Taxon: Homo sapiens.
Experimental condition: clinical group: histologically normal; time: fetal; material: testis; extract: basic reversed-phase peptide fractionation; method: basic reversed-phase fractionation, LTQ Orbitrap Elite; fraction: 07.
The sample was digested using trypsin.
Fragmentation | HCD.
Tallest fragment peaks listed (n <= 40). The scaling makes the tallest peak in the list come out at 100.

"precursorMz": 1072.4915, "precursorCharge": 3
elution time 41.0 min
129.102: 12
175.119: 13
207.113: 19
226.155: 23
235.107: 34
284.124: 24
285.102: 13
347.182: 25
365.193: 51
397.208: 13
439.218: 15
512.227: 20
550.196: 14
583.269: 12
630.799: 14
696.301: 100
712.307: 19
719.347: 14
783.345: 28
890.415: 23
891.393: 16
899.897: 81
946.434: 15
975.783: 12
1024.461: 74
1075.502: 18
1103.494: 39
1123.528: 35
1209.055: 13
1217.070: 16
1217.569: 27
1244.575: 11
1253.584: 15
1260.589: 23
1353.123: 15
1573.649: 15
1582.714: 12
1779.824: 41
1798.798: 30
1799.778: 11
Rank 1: NLHM(+15.99)AEAPADLEQPTSSFHVGTC(+57.02)FANAQR
Assignment confidence: good
Competing matches: n/a
Mods: oxidation on M4 and carbamidomethylation on C23
Elemental formula: C136H207N41O46S2
Mass error: -1.0 ppm
Protein's organism: Homo sapiens
Neutral mass: 3214.453 Da
Residues the ladder does not order: N1-H3, P8-D10, L11-Q13, P14-F18, G21-Q28
Interpreted peaks: {"y1+": 175.12, "y9+": 1024.46, "y10+": 1123.53, "y11+": 1260.59, "y11++": 630.80, "y16+": 1779.82, "y16++": 890.42, "y19++": 1075.50, "y22++": 1217.07, "b3+": 365.19, "b4+": 512.23, "b5+": 583.27, "b6+": 712.31, "b7+": 783.35, "b3-H2O+": 347.18, "b7-CH4SO+": 719.35, "int PAD": 284.12, "int HM(+15.99)": 285.10, "int PADL": 397.21, "y22++ iso1": 1217.57}
Probably co-isolated: SFIPKDNQNFC(+57.02)VPC(+57.02)YEK (2+, m/z 1073.49): b2+ 235.11, y3+ 439.22, y5+ 696.30, y12+ 1573.65, y14+ 1798.80